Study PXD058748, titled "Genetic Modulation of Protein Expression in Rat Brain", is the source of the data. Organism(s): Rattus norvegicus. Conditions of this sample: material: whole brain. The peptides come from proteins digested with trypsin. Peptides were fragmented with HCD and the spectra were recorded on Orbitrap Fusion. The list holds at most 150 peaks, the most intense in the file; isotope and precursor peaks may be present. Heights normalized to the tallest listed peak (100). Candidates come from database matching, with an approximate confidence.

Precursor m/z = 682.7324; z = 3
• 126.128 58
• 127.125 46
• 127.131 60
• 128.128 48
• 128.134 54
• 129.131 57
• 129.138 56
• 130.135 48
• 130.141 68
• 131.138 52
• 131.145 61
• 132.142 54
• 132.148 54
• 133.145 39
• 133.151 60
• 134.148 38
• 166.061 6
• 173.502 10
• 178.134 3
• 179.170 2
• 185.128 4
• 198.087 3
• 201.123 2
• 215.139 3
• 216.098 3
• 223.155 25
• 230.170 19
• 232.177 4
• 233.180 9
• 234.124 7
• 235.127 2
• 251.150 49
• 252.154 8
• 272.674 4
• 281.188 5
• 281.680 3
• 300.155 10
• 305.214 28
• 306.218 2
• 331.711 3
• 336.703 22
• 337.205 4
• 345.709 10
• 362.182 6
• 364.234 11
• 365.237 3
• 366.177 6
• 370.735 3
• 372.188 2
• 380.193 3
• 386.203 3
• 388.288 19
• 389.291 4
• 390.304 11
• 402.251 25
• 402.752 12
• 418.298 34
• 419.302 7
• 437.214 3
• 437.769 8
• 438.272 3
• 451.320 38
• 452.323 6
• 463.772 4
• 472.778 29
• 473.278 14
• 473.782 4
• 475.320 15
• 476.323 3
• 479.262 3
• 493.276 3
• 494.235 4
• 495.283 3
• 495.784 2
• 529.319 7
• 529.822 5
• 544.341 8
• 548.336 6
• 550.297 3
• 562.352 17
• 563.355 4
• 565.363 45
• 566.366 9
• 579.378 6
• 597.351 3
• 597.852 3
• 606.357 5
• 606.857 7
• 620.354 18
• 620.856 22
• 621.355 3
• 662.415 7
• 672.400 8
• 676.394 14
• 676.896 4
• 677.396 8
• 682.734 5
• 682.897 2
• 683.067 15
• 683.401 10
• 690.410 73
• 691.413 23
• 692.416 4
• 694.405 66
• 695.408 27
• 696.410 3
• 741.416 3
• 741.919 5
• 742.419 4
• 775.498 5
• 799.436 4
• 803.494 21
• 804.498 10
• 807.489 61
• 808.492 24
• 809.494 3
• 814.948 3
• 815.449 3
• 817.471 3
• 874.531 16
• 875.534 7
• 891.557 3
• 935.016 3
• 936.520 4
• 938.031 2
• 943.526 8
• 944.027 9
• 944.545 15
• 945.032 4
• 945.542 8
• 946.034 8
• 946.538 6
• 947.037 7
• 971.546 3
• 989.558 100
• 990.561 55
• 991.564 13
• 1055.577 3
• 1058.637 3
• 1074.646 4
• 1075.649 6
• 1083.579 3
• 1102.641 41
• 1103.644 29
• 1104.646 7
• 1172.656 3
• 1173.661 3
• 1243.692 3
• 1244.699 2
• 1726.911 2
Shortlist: {"[TMTpro]-LGSQLADLHLENK[TMTpro]": "firm, 99%"}
Modifications: a TMTpro tag on the N-terminus and a TMTpro tag on K13
Calculated mass: 2045.1766 Da
Error: -0.6 ppm
Intensity explained: 86%
Bonds covered: 12 of 12
Protein's organism: Rattus norvegicus
Neutral mass: 2045.175 Da
Stretches of unproven order: none
Annotation: 451.320 y1, 565.363 y2, 694.405 y3, 807.489 y4, 944.545 y5, 472.778 y5 2+, 529.319 y6 2+, 1172.656 y7, 1243.692 y8, 814.948 y12 2+, 418.298 b1, 475.320 b2, 562.352 b3, 690.410 b4, 803.494 b5, 874.531 b6, 989.558 b7, 1102.641 b8, 620.354 b9 2+, 741.416 b11 2+, 548.336 y2-NH3, 676.394 y3-H2O, 463.772 y5-H2O 2+, 544.341 b3-H2O, 672.400 b4-H2O, 971.546 b7-H2O, 390.304 a1, 662.415 a4, 775.498 a5, 1074.646 a8, 682.734 p 3+, 185.128 internal LA, 198.087 internal SQ-H2O, 216.098 internal SQ, 223.155 internal LH-CO, 251.150 internal LH, 300.155 internal LAD, 362.182 internal HLE-H2O, 364.234 internal LHL, 366.177 internal DLH, 380.193 internal HLE, 386.203 internal GSQL, 437.214 internal ADLH, 479.262 internal DLHL, 493.276 internal LHLE, 494.235 internal HLEN, 305.214 cleaved tag, 126.128 tag reporter, 127.125 tag reporter, 127.131 tag reporter, 128.128 tag reporter, 128.134 tag reporter, 129.131 tag reporter, 129.138 tag reporter, 130.135 tag reporter, 130.141 tag reporter, 131.138 tag reporter, 131.145 tag reporter, 132.142 tag reporter, 132.148 tag reporter, 133.145 tag reporter, 133.151 tag reporter, 134.148 tag reporter, 252.154 internal LH isotope, 306.218 cleaved tag isotope, 365.237 internal LHL isotope, 419.302 b1 isotope, 452.323 y1 isotope, 473.278 y5 2+ isotope, 473.782 y5 2+ 2nd isotope, 476.323 b2 isotope, 529.822 y6 2+ isotope, 563.355 b3 isotope, 566.366 y2 isotope, 620.856 b9 2+ isotope, 621.355 b9 2+ 2nd isotope, 677.396 y3-H2O isotope, 691.413 b4 isotope, 692.416 b4 2nd isotope, 695.408 y3 isotope, 696.410 y3 2nd isotope, 804.498 b5 isotope, 808.492 y4 isotope, 809.494 y4 2nd isotope, 815.449 y12 2+ isotope, 875.534 b6 isotope, 945.542 y5 isotope, 946.538 y5 2nd isotope, 990.561 b7 isotope, 991.564 b7 2nd isotope, 1075.649 a8 isotope, 1103.644 b8 isotope, 1104.646 b8 2nd isotope, 1173.661 y7 isotope, 1244.699 y8 isotope